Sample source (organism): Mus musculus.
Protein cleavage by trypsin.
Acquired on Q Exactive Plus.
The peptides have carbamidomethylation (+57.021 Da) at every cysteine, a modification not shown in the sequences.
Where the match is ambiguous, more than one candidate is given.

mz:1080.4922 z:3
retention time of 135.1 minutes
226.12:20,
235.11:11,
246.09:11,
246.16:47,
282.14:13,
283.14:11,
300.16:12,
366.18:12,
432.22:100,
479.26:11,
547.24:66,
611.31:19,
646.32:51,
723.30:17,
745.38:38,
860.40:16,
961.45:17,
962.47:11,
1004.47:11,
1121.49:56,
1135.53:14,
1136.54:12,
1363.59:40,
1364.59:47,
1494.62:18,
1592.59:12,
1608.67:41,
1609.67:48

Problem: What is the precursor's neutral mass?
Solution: 3238.455 Da, found by subtracting 1.00728 from the m/z and multiplying the difference by 3.

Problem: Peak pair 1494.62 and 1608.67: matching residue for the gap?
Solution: The peaks are 114.05 apart, matching asparagine (N) with residue mass 114.04.

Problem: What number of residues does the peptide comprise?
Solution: Residues: 29.

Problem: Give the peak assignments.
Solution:
internal-PQ	226.12
b2	235.11
internal-NM	246.09
y2	246.16
internal-ALD	300.16
y4	432.22
y5	547.24
internal-PQGTIN	611.31
y6	646.32
b6	723.30
y7	745.38
y8	860.40
y9	961.45
y10	1121.49
b10	1135.53
y12	1363.59
y12 isotope	1364.59
y13	1494.62
y14	1608.67
y14 isotope	1609.67

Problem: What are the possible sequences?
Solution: YALDEMPTTLPQGTINMNQCTDVVDGEAR
Conf.: firm, 99%
Lower-ranked matches: none found

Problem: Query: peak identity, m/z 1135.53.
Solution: The peak at m/z 1135.53 comes from b10, that is, the first 10 residues (YALDEMPTTL), charge 1+.

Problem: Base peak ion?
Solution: Peak at m/z 432.22, assigned y4: the last 4 residues (GEAR), charge 1+.

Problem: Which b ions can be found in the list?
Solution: b2, b6 and b10.